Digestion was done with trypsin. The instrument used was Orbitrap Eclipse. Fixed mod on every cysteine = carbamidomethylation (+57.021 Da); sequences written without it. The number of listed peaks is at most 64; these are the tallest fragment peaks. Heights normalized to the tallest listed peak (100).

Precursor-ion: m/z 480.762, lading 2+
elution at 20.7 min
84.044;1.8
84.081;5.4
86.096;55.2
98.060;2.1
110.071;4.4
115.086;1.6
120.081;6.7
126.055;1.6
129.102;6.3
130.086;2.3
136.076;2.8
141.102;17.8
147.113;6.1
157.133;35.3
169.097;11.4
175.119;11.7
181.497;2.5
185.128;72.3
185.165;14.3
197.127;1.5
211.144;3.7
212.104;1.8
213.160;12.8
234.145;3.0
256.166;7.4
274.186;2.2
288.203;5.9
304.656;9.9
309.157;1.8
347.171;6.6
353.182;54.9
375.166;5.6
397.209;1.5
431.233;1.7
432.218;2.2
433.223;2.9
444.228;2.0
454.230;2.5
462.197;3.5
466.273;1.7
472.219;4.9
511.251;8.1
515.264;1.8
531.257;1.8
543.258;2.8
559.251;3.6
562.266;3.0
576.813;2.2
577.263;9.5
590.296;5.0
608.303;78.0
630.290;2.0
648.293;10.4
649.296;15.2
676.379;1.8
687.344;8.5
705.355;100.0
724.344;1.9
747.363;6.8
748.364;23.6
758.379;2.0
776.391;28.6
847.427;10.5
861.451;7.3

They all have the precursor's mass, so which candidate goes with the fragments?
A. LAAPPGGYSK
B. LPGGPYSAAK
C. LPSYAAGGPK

A, peptide LAAPPGGYSK.

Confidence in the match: secure
Assigned peaks:
| m/z | ion |
|---|---|
| 705.36 | y7+ |
| 608.30 | y6+ |
| 185.13 | b2+ |
| 86.10 | imm L/I |
| 353.18 | y7++ |
| 157.13 | a2+ |
| 776.39 | y8+ |
| 141.10 | internal-AP-CO |
| 169.10 | internal-AP |
| 847.43 | y9+ |
| 304.66 | y6++ |
| 687.34 | y7-H2O+ |
| 511.25 | y5+ |
| 256.17 | b3+ |
| 129.10 | y1-H2O+ |
| 147.11 | y1+ |
| 375.17 | internal-PGGY |
| 84.08 | imm K-NH3 |
| 590.30 | y6-H2O+ |
| 472.22 | internal-PPGGY |
| 559.25 | internal-PPGGYS |
| 462.20 | internal-PGGYS |
| 234.15 | y2+ |
| 136.08 | imm Y |
| 454.23 | y4+ |
| 130.09 | y1-NH3+ |
| 758.38 | y8-H2O+ |
| 309.16 | internal-PPGG |
| 212.10 | internal-PGG |
| 397.21 | y3+ |